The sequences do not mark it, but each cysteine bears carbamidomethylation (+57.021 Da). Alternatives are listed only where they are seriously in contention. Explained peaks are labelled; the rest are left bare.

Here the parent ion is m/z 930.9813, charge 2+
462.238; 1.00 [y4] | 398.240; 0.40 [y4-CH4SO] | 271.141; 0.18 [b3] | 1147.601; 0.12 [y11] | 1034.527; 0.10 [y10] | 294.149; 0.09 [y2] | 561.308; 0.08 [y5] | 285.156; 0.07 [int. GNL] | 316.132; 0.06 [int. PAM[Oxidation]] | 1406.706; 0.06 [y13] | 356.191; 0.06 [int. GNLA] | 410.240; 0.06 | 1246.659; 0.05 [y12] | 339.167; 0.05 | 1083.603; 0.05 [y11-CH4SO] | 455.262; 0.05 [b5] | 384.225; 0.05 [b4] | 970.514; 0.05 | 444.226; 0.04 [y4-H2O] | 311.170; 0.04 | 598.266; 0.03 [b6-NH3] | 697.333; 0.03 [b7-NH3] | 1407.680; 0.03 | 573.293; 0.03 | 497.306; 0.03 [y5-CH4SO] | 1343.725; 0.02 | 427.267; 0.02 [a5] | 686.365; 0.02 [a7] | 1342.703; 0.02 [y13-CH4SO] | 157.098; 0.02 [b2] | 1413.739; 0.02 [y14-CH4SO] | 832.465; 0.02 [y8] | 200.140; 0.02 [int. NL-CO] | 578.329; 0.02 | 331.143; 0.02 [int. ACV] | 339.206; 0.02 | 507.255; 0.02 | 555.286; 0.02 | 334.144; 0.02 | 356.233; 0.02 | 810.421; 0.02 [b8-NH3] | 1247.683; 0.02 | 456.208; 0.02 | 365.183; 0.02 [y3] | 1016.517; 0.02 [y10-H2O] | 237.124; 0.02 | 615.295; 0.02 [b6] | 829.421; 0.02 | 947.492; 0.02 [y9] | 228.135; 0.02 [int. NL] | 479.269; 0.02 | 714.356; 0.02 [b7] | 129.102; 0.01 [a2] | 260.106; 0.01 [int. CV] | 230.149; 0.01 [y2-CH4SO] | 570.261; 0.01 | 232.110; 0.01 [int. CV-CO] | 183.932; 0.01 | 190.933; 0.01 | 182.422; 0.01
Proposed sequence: VGNLACVISDASLVPAM[Oxidation]K (confident, 99%)
PTMs: oxidation on M17 | Error: -0.2 ppm | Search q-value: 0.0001 | Source protein: Aspartate aminotransferase (LOC113492937, A0A7E5VE02) | Protein's organism: Trichoplusia ni | Measured neutral mass: 1859.948 Da | Residues the ladder does not order: V1-G2, A11-L13, M17-K18

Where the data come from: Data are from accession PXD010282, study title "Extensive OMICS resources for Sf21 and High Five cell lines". Species in the dataset: Spodoptera frugiperda and Trichoplusia ni. Sample details: strain: High Five; material: cells; extract: tryptic peptides, high pH reversed-phase prefractionated; method: MaxQuant Andromeda peak list, HCD FTMS. Peptides were generated by digestion with trypsin. The software merged each recognised isotope cluster into one peak at charge 1.